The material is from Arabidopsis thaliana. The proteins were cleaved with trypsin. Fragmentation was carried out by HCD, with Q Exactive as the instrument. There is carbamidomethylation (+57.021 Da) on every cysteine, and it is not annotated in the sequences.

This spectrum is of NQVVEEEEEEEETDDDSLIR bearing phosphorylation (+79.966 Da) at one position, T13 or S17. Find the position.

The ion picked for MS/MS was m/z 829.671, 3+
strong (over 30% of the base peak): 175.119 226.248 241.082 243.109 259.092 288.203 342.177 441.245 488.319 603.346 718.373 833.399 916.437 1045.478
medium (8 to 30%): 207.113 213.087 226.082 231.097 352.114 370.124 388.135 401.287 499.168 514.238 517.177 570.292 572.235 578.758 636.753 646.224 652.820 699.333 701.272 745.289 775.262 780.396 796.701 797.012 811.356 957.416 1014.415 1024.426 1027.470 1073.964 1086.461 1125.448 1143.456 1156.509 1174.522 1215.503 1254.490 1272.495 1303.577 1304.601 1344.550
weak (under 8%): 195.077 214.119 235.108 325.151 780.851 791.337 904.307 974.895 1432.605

ion(s): y4 at 488.319, y6 at 718.373 and y7 at 833.399 | fits: T13 | does not fit: S17. The modification sits at T13, so the peptide is NQVVEEEEEEEET(ph)DDDSLIR.

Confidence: confident, 99%
Ions assigned: 243.109 b2 | 342.177 b3 | 175.119 y1 | 916.437 y8-H3PO4 | 718.373 y6 | 259.092 internal EE | 441.245 b4 | 833.399 y7 | 1045.478 y9-H3PO4 | 288.203 y2 | 241.082 internal EE-H2O | 488.319 y4 | 603.346 y5 | 699.333 b6 | 570.292 b5 | 226.082 b2-NH3 | 1014.415 y8 | 388.135 internal EEE | 1086.461 b9 | 1174.522 y10-H3PO4 | 370.124 internal EEE-H2O | 957.416 b8 | 1215.503 b10 | 401.287 y3 | 1143.456 y9 | 1024.426 y17-H3PO4²⁺ | 1254.490 y10-H2O | 797.012 precursor-H3PO4³⁺ | 572.235 y9²⁺ | 231.097 internal EE-CO | 701.272 y11²⁺ | 1272.495 y10 | 1073.964 y18-H3PO4²⁺ | 1125.448 y9-H2O | 1344.550 b11 | 517.177 internal EEEE | 636.753 y10²⁺ | 974.895 y16-H3PO4²⁺ | 325.151 b3-NH3 | 1432.605 y12-H3PO4